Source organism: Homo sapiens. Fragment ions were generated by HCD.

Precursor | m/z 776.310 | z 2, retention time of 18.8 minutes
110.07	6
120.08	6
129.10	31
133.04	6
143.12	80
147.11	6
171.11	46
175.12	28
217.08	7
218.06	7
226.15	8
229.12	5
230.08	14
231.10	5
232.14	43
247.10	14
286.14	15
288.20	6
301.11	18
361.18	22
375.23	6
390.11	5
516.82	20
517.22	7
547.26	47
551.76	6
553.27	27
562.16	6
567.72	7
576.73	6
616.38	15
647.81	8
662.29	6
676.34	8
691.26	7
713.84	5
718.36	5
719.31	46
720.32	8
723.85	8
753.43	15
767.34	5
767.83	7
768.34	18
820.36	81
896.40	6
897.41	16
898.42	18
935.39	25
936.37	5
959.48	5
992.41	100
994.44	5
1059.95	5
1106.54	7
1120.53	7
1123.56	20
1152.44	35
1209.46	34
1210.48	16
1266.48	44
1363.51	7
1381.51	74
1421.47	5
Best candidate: AVDGGC[Carbamidomethyl]GDTGDWEGR (0.99)
Mods: carbamidomethylation on C6 | Formula: C61H90N20O26S | Share of listed intensity explained: 67% | Protein: NEDD8-activating enzyme E1 catalytic subunit (UBA3, Q8TBC4) | Residues: 23-37 | Taxon: Homo sapiens | Order not shown by the fragments: A1-V2
Fragment ions: 133.04: immonium C(cam), 143.12: a2, 171.11: b2, 175.12: y1, 217.08: int(DT), 218.06: int(GC[Carbamidomethyl]), 230.08: int(DGG), 232.14: y2, 286.14: b3, 361.18: y3, 390.11: int(DGGC[Carbamidomethyl]), 547.26: y4, 567.72: y10-H2O++, 576.73: y10++, 662.29: y5, 691.26: y13++, 719.31: y6, 820.36: y7, 935.39: y8, 992.41: y9, 1152.44: y10, 1209.46: y11, 1266.48: y12, 1363.51: y13-H2O, 1381.51: y13